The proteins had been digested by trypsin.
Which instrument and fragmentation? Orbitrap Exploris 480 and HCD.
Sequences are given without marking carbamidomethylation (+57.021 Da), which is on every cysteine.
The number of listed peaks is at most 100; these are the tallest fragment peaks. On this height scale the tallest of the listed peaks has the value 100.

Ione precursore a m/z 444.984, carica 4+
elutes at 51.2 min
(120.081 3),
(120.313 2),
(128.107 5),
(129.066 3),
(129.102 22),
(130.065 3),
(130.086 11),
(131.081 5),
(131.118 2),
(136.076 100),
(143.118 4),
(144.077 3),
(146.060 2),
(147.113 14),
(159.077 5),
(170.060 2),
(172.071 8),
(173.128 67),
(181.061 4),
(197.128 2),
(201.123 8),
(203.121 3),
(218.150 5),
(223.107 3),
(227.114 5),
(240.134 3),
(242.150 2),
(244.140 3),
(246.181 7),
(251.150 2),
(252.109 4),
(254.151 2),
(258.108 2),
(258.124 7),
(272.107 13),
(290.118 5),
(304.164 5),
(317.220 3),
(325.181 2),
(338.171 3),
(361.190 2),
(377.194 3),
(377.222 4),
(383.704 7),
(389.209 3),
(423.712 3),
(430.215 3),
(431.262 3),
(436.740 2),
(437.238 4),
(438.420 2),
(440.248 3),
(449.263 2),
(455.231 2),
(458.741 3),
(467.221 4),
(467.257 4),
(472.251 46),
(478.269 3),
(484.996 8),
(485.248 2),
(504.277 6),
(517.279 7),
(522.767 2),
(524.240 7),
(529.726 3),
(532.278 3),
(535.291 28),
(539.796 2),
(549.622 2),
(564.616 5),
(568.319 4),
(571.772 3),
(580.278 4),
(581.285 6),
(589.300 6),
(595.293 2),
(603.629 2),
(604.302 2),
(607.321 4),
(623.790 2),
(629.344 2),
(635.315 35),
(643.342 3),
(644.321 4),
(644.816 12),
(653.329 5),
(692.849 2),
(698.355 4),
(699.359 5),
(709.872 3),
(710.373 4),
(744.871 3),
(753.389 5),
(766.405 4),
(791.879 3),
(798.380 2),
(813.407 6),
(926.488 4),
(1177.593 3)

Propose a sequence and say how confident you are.
TVASLQNHLNMHNGIK
Confidence: 0.99
Not ruled out: n/a

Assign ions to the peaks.
129.102 y(1)-H2O, 130.086 y(1)-NH3, 147.113 y(1), 173.128 a(2), 201.123 b(2), 254.151 b(3)-H2O, 317.220 y(3), 431.262 y(4), 455.231 y(8)-NH3++, 532.278 y(9)++, 568.319 y(5), 589.300 y(10)++, 644.816 y(11)-NH3++, 653.329 y(11)++, 699.359 y(6), 709.872 y(12)++, 710.373 y(12)++ iso1, 744.871 y(13)-NH3++, 753.389 y(13)++, 813.407 y(7), 926.488 y(8), 1177.593 y(10)

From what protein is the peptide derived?
Transcriptional repressor CTCFL-like (LOC113503682, A0A7E5WLA4), residues 222 to 237.

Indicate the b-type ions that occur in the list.
b2.

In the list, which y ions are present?
y1, y3, y4, y5, y6, y7, y8, y9, y10, y11, y12 and y13.

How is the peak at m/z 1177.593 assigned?
The peak at m/z 1177.593 is y(10): the last 10 residues (NHLNMHNGIK), charge 1+.